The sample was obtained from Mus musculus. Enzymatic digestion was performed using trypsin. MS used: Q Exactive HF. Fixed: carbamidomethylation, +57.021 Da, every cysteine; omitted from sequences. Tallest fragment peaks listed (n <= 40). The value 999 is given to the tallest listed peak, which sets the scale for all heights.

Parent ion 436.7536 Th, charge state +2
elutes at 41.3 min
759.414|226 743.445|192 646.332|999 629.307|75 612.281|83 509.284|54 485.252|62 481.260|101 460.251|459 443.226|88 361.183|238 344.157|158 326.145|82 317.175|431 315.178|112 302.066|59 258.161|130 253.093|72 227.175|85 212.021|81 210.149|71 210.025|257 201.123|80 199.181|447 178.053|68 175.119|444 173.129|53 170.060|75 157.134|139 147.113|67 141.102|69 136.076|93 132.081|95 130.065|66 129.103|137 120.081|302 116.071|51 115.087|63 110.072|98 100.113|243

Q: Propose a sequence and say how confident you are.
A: ILWVGER (99%)

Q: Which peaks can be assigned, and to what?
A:
- 175.119: y1
- 199.181: a2
- 227.175: b2
- 344.157: y3-NH3
- 361.183: y3
- 443.226: y4-NH3
- 460.251: y4
- 629.307: y5-NH3
- 646.332: y5
- 759.414: y6

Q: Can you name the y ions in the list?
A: y1, y3, y4, y5 and y6.